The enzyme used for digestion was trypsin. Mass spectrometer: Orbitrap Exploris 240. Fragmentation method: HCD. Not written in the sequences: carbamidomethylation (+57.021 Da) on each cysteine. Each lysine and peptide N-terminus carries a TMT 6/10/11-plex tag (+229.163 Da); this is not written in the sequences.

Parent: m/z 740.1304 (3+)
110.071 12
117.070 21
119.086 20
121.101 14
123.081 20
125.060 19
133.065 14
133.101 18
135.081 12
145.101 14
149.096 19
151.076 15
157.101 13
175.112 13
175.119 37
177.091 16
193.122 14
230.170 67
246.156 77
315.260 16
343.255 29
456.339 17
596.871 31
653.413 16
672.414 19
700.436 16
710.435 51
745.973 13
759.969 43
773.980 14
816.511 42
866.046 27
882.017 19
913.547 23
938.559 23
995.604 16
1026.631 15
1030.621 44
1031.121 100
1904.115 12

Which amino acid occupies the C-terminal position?
Arginine (R)

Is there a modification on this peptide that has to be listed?
No, nothing to report.

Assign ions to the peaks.
175.119 = y1+ | 230.170 = tag ion | 246.156 = y2+ | 315.260 = a1+ | 343.255 = b1+ | 456.339 = b2+ | 596.871 = b6++ | 653.413 = b7++ | 672.414 = b4+ | 700.436 = y6+ | 710.435 = b8++ | 759.969 = b9++ | 773.980 = y11++ | 816.511 = b10++ | 866.046 = b11++ | 882.017 = y13++ | 913.547 = y8+ | 938.559 = y14++ | 1026.631 = y9+

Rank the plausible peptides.
LLSEYKINVLVLEAR (confidence 99%)

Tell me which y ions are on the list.
y1, y2, y6, y8, y9, y11, y13 and y14.

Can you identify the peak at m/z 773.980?
The peak at m/z 773.980 is y11++: the last 11 residues (YKINVLVLEAR), charge 2+.